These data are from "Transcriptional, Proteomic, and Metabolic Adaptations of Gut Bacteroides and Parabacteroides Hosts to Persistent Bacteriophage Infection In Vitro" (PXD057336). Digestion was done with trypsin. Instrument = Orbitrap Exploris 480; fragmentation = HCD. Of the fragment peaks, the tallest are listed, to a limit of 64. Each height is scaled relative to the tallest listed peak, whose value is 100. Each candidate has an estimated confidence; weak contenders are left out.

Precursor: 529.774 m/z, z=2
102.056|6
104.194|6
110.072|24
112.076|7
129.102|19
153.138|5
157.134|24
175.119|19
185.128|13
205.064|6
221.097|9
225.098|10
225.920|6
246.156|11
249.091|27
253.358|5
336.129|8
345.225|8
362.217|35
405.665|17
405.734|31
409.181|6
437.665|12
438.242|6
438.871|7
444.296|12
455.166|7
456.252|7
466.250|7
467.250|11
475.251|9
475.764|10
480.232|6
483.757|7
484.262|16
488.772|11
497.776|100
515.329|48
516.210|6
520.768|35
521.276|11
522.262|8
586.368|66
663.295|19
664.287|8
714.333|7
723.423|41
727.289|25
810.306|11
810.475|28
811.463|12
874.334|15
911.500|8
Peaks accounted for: 497.776 precursor-CH4SO++, 586.368 y6, 515.329 y5, 723.423 y7, 362.217 y7++, 520.768 precursor-H2O++, 405.734 y8++, 249.091 b2, 110.072 H immonium, 175.119 y1, 444.296 y4, 246.156 y2, 225.098 int(SH), 221.097 a2, 345.225 y3, 911.500 y9, 456.252 y9++, 714.333 b7, 455.166 b4-H2O, 409.181 b4-CH4SO
Candidate sequences: {"M(ox)TSHAAVVAR": 0.99}
Mods: oxidation on M1
Elemental formula: C43H75N15O14S
Bonds covered: 9 of 9
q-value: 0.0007
Cleavage: one end was not made by the enzyme